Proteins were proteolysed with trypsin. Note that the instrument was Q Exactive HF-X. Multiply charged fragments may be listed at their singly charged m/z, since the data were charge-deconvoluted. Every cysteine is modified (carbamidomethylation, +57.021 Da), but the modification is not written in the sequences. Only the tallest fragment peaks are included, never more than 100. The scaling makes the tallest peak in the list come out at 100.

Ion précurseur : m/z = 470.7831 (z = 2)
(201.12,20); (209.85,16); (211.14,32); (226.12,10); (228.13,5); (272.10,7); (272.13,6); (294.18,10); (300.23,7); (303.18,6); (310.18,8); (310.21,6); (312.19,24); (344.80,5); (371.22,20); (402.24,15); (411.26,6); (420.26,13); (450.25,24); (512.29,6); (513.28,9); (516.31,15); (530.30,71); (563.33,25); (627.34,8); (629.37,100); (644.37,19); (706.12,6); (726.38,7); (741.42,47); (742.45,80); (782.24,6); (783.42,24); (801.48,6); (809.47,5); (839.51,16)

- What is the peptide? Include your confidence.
  TPLVQLNR (confidence 99%)

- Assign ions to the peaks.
  211.14 = internal-PL; 228.13 = internal-VQ; 272.13 = y2-NH3; 294.18 = b3-H2O; 310.21 = internal-PLV; 312.19 = b3; 402.24 = y3; 411.26 = b4; 420.26 = y7^2; 512.29 = y4-H2O; 513.28 = y4-NH3; 530.30 = y4; 629.37 = y5; 742.45 = y6; 839.51 = y7

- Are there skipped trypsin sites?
  No missed cleavages.